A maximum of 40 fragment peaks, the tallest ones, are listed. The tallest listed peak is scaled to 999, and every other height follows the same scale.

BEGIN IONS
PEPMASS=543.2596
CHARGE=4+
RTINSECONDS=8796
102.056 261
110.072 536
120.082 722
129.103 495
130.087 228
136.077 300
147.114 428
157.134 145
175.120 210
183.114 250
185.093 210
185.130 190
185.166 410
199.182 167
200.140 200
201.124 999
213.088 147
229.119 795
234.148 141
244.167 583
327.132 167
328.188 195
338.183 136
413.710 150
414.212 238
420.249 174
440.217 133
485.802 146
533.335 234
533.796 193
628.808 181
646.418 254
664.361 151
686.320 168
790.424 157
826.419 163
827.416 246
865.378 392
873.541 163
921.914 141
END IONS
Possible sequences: {"VEVLNDEDC[+57.0215]REFPWHPK": 0.99}
Modifications: carbamidomethylation on C9
Monoisotopic mass: 2168.9949 Da
Mass error: +6.6 ppm
Explained intensity: 56%
Observed mass: 2169.009 Da
Fragment assignments: imm. E = 102.056, imm. H = 110.072, imm. F = 120.082, y1-H2O = 129.103, y1-NH3 = 130.087, y1 = 147.114, a2 = 201.124, b2 = 229.119, y2 = 244.167, b3 = 328.188, y9^2+ = 628.808, y5 = 664.361, y10^2+ = 686.320, y13^2+ = 865.378, y14^2+ = 921.914

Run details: The biological source of the sample is Homo sapiens. Sample details: material: cell line; clinical group: cervical cancer; strain: ME180. Proteins were digested with trypsin. The data were collected using HCD fragmentation.